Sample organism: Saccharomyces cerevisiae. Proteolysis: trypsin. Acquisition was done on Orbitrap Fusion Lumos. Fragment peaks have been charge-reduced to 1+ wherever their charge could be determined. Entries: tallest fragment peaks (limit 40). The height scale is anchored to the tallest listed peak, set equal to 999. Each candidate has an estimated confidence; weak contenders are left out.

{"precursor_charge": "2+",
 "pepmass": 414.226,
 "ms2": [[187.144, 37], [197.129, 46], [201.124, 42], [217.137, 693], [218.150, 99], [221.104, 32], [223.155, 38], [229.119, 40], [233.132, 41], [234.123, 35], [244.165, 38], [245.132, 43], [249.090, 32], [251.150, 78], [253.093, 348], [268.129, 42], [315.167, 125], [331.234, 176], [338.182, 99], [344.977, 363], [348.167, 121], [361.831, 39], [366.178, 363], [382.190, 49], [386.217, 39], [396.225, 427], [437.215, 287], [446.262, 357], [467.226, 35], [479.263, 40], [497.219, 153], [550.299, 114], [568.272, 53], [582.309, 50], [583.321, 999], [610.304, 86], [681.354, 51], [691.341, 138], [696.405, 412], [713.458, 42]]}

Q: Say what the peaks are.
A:
- 218.150: y(2)
- 331.234: y(3)
- 446.262: y(4)
- 583.321: y(5)
- 696.405: y(6)
- 245.132: b(2)
- 382.190: b(3)
- 497.219: b(4)
- 610.304: b(5)
- 201.124: y(2)-NH3
- 217.137: a(2)
- 582.309: a(5)
- 223.155: int. LH-CO
- 229.119: int. DL
- 251.150: int. LH
- 253.093: int. HD
- 366.178: int. LHD
- 437.215: int. HDLA
- 479.263: int. LHDL

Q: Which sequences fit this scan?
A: MLHDLAK
Probability: 0.99
Other candidates: none

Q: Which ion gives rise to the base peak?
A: m/z 583.321 is y(5): the last 5 residues (HDLAK), charge 1+.